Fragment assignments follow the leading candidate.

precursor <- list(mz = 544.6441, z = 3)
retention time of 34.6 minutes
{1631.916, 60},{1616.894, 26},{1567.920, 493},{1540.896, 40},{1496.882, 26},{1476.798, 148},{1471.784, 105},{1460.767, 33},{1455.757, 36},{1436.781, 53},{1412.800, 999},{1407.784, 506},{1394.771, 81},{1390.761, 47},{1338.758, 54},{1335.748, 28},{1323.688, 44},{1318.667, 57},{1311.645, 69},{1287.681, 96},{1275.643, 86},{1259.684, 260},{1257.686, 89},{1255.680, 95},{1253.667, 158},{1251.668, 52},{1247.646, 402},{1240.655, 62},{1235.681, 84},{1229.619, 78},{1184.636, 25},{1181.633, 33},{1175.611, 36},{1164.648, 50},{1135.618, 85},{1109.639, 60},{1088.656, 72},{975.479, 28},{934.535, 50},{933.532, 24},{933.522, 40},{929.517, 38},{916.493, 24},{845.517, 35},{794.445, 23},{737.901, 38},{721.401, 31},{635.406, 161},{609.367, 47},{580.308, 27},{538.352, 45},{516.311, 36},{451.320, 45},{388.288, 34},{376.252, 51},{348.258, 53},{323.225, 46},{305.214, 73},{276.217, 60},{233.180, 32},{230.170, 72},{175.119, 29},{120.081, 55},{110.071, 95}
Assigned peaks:
120.08 → imm(F)
305.21 → intact tag
348.26 → a1
376.25 → b1
451.32 → y1
516.31 → b3-CH4SO
538.35 → y2
580.31 → b3
635.41 → y3
933.52 → b6-CH4SO
1109.64 → y7
1631.92 → p
Candidate peptides: {"[TMTpro]-AM[Oxidation]GFNRPSK[TMTpro]": 0.85}
Modified residues: a TMTpro tag on the N-terminus, oxidation on M2 and a TMTpro tag on K9
Molecular formula: C59[13C]14H120N16[15N]4O19S
Precursor mass error: -0.3 ppm
Share of listed intensity explained: 12%
Bond coverage: 6 of 8
Measured neutral mass: 1630.910 Da

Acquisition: The analysed material came from Rattus norvegicus. Sample conditions: material: hippocampus; time: young adult (8 weeks old at start); tmt mix: ethanol gavage and water gavage rats; fraction: 12. Protease for the digest: trypsin. Instrument of acquisition: Q Exactive HF.